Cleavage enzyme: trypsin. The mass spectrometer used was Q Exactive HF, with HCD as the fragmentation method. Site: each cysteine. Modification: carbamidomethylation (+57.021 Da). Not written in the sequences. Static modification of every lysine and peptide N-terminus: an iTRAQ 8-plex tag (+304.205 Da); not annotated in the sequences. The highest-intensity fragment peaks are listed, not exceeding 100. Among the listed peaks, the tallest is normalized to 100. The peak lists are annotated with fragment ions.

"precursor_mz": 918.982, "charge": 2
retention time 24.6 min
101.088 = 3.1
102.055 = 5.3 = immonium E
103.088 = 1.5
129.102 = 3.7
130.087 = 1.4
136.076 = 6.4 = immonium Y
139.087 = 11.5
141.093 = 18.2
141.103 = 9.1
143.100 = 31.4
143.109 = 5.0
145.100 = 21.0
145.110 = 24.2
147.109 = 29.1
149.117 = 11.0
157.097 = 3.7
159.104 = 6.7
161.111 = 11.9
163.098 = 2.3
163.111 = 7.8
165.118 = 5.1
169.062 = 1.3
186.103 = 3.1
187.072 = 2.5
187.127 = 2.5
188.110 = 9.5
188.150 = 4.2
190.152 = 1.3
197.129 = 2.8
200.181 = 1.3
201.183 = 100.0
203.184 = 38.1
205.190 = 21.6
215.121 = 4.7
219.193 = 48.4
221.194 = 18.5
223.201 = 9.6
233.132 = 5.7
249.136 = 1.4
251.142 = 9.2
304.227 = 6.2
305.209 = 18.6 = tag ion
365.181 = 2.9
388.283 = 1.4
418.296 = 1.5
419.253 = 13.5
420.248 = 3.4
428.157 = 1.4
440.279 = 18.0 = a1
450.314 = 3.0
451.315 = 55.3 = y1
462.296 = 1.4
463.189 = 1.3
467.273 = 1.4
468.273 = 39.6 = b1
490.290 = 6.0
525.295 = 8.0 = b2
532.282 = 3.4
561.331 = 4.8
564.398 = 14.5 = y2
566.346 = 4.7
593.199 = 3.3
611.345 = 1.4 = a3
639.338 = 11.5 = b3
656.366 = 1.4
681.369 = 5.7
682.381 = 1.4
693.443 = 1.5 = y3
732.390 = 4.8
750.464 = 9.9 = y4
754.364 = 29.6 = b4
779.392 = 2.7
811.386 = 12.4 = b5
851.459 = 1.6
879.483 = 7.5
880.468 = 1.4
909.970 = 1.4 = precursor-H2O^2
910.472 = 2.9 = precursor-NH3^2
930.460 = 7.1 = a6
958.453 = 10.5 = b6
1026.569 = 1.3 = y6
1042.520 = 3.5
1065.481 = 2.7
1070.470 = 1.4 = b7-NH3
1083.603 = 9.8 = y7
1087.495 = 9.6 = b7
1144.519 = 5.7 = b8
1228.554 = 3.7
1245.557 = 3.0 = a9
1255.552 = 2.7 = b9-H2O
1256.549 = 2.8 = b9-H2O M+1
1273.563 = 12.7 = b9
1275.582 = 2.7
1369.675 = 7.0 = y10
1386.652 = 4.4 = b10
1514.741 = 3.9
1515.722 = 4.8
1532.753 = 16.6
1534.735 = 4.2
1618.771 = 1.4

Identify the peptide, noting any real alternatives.
YGNDGFEGEIK
Probability: 99%

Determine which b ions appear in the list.
b1, b2, b3, b4, b5, b6, b7, b8, b9 and b10.

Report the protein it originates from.
glutamate synthase (ferredoxin) (glsF, B0JJU1), residues 1312 to 1322.

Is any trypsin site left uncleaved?
No missed cleavages.